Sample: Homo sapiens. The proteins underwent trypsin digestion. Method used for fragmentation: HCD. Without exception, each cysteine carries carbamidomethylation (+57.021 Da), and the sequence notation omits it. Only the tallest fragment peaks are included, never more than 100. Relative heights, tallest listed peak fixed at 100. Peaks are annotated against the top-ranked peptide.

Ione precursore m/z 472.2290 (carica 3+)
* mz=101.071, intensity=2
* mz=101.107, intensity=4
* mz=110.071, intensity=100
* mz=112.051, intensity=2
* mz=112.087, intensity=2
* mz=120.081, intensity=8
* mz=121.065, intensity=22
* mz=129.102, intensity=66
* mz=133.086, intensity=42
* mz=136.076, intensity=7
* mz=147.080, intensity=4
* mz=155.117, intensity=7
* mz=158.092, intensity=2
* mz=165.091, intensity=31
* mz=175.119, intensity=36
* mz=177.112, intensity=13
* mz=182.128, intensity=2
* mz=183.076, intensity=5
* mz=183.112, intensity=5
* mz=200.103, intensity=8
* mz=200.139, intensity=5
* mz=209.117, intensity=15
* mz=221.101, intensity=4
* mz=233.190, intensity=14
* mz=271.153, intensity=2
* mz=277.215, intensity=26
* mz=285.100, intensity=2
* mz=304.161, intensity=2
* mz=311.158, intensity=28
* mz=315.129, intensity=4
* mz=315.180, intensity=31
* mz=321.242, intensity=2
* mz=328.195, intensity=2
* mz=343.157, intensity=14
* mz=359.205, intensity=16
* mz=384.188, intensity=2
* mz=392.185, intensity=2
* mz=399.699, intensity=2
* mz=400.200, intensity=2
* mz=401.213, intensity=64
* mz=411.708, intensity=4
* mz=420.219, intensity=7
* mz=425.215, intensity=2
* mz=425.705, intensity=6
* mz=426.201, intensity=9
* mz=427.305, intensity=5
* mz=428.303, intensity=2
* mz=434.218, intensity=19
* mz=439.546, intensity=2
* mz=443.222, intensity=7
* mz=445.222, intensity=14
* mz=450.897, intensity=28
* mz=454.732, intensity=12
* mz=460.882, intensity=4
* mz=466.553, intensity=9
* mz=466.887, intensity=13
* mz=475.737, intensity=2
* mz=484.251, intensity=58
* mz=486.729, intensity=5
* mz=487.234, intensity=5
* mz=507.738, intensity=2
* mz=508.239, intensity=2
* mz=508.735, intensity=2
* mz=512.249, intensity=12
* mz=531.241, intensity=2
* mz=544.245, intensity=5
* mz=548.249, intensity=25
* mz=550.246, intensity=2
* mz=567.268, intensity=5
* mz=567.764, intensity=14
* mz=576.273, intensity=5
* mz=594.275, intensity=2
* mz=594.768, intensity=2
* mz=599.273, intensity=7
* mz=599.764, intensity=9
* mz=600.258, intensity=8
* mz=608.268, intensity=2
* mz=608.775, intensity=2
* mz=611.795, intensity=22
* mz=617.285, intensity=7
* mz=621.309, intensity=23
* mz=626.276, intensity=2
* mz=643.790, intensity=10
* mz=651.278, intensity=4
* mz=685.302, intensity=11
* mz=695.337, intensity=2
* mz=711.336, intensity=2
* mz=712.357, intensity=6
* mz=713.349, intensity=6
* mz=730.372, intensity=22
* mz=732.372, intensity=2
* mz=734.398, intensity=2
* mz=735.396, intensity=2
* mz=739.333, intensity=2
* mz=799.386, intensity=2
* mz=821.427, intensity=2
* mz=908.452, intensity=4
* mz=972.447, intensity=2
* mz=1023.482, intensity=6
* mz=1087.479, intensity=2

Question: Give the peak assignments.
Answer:
y1+ 175.119
y2+ 304.161
y3+ 401.213
y4+ 548.249
y5+ 685.302
y5++ 343.157
y6++ 399.699
y8+ 972.447
y8++ 486.729
y9+ 1087.479
y9++ 544.245
y10++ 608.268
y11++ 643.790
b2+ 200.139
b3+ 328.195
b4+ 443.222
b6+ 617.285
b7+ 730.372
b8++ 434.218
b9++ 507.738
y1-NH3+ 158.092
y3-NH3+ 384.188
y4-CH4SO+ 484.251
y5-CH4SO+ 621.309
y5-CH4SO++ 311.158
y7-CH4SO+ 821.427
y8-CH4SO+ 908.452
y8-CH4SO++ 454.732
y9-CH4SO+ 1023.482
y10-CH4SO++ 576.273
y10-NH3++ 599.764
y11-CH4SO++ 611.795
b2-H2O+ 182.128
b2-NH3+ 183.112
b4-H2O+ 425.215
b4-NH3+ 426.201
b5-H2O+ 512.249
b6-H2O+ 599.273
b6-NH3+ 600.258
b7-H2O+ 712.357
b7-NH3+ 713.349
b8-NH3++ 425.705
a1+ 101.107
prec-CH4SO+++ 450.897
prec-NH3+++ 466.553
int(AQ) 200.103
int(HM[+15.9949]) 285.100
int(AQD) 315.129
imm Q 101.071
imm H 110.071
imm R-NH3 112.087
y6++ iso1 400.200
prec-NH3+++ iso1 466.887
y8++ iso1 487.234
b9++ iso1 508.239
y10++ iso1 608.775

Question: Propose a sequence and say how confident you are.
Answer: KAQDSSLHM[+15.9949]PER (99%)

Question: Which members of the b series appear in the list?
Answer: b2, b3, b4, b6, b7, b8 and b9.

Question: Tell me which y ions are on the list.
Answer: y1, y2, y3, y4, y5, y6, y8, y9, y10 and y11.